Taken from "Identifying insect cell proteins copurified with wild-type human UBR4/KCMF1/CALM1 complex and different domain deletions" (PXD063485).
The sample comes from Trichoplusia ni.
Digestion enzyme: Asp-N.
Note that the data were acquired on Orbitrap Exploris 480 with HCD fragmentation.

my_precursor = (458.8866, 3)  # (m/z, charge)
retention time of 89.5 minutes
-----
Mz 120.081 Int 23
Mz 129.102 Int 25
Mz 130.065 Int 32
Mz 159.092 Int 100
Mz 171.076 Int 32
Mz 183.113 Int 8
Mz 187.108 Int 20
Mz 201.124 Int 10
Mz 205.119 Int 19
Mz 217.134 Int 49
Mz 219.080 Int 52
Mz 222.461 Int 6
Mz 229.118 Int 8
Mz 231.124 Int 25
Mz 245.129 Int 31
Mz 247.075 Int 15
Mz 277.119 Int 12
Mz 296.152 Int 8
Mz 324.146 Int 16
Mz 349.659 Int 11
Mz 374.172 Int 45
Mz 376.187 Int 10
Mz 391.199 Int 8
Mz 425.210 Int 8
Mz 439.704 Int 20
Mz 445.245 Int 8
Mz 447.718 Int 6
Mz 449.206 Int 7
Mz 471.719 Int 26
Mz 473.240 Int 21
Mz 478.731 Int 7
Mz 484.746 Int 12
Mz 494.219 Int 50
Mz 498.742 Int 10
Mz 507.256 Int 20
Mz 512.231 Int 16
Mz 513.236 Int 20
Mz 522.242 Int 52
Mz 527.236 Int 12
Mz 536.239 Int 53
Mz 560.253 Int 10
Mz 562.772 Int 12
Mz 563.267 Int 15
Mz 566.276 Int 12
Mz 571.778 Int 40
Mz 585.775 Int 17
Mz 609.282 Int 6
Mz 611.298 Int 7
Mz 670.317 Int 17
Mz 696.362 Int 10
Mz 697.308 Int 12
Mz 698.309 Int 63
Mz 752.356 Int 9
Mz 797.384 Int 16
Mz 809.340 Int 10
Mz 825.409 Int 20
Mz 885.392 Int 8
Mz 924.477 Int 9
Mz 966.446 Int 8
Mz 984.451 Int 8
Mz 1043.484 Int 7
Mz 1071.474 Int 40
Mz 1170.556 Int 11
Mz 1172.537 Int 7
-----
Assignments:
159.092	imm W
698.309	b5
536.239	b8^2
219.080	a2
494.219	b4-H2O
217.134	int(PF-CO)
374.172	int(PFE)
1071.474	b8
245.129	int(PF)
471.719	b7^2
120.081	imm F
473.240	int(PFEV)
187.108	y2-H2O
205.119	y2
585.775	b9^2
670.317	a5
324.146	int(HW)
512.231	b4
247.075	b2
527.236	b8-H2O^2
277.119	int(FE)
349.659	b5^2
376.187	int(FEV)
560.253	int(WPFE)
201.124	int(EV-CO)
296.152	int(HW-CO)
229.118	int(EV)
1043.484	a8
Suggested sequence: DMKHWPFEVVS, very high, 99%
Modifications: none
Chemical formula: C64H91N15O17S
Calculated monoisotopic mass: 1373.6438 Da
Precursor mass error: -4.2 ppm
Matched intensity: 59%
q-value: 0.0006